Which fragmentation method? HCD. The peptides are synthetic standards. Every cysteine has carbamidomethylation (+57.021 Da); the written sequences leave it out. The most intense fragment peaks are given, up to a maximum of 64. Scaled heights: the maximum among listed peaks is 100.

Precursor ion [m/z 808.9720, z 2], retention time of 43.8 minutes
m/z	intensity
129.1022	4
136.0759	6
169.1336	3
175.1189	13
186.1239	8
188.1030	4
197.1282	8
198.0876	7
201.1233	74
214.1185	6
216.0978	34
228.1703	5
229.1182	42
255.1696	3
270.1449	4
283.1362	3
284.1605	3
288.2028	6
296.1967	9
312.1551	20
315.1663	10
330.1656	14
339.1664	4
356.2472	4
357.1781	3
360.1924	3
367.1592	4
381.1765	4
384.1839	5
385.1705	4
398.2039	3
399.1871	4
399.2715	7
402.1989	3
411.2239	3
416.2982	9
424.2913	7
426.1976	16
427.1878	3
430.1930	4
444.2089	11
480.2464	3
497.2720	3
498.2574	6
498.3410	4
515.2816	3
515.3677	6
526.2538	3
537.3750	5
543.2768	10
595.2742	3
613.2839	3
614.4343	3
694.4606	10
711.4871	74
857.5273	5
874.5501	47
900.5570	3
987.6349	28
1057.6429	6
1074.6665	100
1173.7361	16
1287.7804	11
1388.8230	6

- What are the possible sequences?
  DITNVSLYPVVKIR (0.99)

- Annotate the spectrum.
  [(136.0759, "Imm-Y"), (169.1336, "int. PV-CO"), (175.1189, "y1"), (186.1239, "int. NV-CO"), (188.1030, "int. TN-CO"), (197.1282, "int. PV"), (198.0876, "int. TN-H2O"), (201.1233, "a2"), (214.1185, "int. NV"), (216.0978, "int. TN"), (228.1703, "int. VK"), (229.1182, "b2"), (288.2028, "y2"), (296.1967, "int. PVV"), (312.1551, "b3-H2O"), (315.1663, "int. TNV"), (330.1656, "b3"), (360.1924, "int. YPV"), (399.2715, "y3-NH3"), (402.1989, "int. TNVS"), (416.2982, "y3"), (424.2913, "int. PVVK"), (426.1976, "b4-H2O"), (444.2089, "b4"), (498.3410, "y4-NH3"), (515.2816, "a5"), (515.3677, "y4"), (526.2538, "b5-NH3"), (537.3750, "int. PVVKI"), (543.2768, "b5"), (613.2839, "b6-NH3"), (614.4343, "y5"), (694.4606, "y6-NH3"), (711.4871, "y6"), (857.5273, "y7-NH3"), (874.5501, "y7"), (987.6349, "y8"), (1057.6429, "y9-NH3"), (1074.6665, "y9"), (1173.7361, "y10"), (1287.7804, "y11"), (1388.8230, "y12")]

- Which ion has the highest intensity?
  You are looking at y9 at m/z 1074.6665, which corresponds to the last 9 residues (SLYPVVKIR), charge 1+.

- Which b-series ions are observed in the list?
  b2, b3, b4 and b5.

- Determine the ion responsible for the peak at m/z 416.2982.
  The ion y3 gives the peak at m/z 416.2982; it corresponds to the last 3 residues (KIR), charge 1+.